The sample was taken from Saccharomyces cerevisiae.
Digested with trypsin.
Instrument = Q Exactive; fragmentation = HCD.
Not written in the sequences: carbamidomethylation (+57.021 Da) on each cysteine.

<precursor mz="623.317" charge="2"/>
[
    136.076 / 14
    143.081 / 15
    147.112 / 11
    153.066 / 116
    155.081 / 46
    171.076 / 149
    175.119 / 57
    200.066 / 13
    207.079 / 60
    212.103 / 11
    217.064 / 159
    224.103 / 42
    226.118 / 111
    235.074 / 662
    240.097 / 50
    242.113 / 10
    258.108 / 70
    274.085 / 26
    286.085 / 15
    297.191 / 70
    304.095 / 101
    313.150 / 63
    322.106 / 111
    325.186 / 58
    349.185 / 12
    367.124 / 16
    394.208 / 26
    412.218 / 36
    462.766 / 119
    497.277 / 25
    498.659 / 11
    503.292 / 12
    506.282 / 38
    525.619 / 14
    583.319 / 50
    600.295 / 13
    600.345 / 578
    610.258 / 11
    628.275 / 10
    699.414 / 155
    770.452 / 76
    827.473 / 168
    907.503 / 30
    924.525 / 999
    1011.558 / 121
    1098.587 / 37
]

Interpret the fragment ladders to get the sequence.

Precursor: m/z 623.317; charge: 2+; neutral mass: 1244.619 Da.

The y-ion series, read from the C-terminus, with a start of 19.018 (water plus a proton):
y1 175.119: +156.101 = R
y ion 503.292: +328.173 = a gap, not read here
y ion 600.345: +97.053 = P
y ion 699.414: +99.069 = V
y ion 770.452: +71.038 = A
y ion 827.473: +57.021 = G
y ion 924.525: +97.052 = P
y ion 1011.558: +87.033 = S
y ion 1098.587: +87.029 = S
What is left from the last y ion to MH+: 147.04 = M(+15.99)

The b ladder begins at 1.007 (a proton) and is read from the N-terminus:
b2 235.074: +234.067 = possibly M(+15.99) + S
b3 322.106: +87.032 = S

So far the sequence reads M[Oxidation]SSPGAVP[gap 328.173]R, with masses in place of the unread parts.

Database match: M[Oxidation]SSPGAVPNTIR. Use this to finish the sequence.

328.173 = NTI (calculated 328.175)
The peptide's calculated mass is 1244.618 Da.

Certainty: 0.99
Ions assigned: y(9) at 924.53, b(2) at 235.07, y(5) at 600.35, y(8) at 827.47, b(2)-H2O at 217.06, y(6) at 699.41, b(2)-CH4SO at 171.08, y(10) at 1011.56, y(9)++ at 462.77, int. PGA at 226.12, b(3) at 322.11, b(3)-H2O at 304.10, y(7) at 770.45, b(3)-CH4SO at 258.11, int. PNT at 313.15, a(2) at 207.08, int. PGAV at 325.19, y(1) at 175.12, y(5)-NH3 at 583.32, int. PG at 155.08, int. SPG-H2O at 224.10, y(10)++ at 506.28, y(11) at 1098.59, int. VPNT at 412.22, y(9)-NH3 at 907.50, y(10)-H2O++ at 497.28, y(4) at 503.29, int. PN at 212.10, b(7)-H2O at 628.28, int. SPG at 242.11